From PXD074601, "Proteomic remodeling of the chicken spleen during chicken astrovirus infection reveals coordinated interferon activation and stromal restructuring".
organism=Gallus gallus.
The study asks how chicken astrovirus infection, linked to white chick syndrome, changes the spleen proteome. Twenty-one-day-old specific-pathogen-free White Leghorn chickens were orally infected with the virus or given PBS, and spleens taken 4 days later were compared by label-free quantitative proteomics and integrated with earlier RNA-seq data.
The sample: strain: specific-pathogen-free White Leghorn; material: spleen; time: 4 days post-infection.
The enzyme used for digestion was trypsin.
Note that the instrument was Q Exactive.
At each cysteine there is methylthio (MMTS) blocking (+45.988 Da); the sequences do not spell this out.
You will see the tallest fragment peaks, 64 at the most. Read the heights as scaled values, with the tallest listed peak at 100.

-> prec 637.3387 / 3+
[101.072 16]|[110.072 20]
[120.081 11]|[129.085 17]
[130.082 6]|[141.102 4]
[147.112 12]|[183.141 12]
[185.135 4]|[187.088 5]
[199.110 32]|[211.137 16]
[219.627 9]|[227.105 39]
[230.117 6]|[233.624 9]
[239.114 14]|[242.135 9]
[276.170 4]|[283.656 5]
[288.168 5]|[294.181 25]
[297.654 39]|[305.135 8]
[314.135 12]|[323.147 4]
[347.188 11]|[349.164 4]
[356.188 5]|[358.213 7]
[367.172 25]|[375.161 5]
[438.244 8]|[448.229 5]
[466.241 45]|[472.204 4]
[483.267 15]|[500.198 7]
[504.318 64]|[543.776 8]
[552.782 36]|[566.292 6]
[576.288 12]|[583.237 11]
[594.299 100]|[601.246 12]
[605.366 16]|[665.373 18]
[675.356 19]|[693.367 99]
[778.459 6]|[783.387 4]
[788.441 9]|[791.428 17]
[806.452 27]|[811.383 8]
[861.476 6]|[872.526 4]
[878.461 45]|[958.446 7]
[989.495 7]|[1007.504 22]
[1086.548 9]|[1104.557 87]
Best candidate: HTQVQVLPESGETPLFK (prob. 0.99)
Calculated monoisotopic mass: 1908.9945 Da; Intensity explained: 81%; Bonds covered: 13 of 16; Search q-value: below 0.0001; Protein: Gelsolin (GSN, O93510); Protein positions: 370-386
Assigned peaks:
147.112,y1
294.181,y2
504.318,y4
605.366,y5
791.428,y7
878.461,y8
1007.504,y9
1104.557,y10
552.782,y10++
239.114,b2
367.172,b3
466.241,b4
233.624,b4++
594.299,b5
297.654,b5++
693.367,b6
347.188,b6++
806.452,b7
276.170,y2-H2O
989.495,y9-H2O
1086.548,y10-H2O
543.776,y10-H2O++
349.164,b3-H2O
448.229,b4-H2O
576.288,b5-H2O
675.356,b6-H2O
788.441,b7-H2O
438.244,a4
665.373,a6
778.459,a7
227.105,internal PE
314.135,internal PES
358.213,internal PLF
500.198,internal PESGE
601.246,internal PESGET
101.072,imm Q
110.072,imm H
120.081,imm F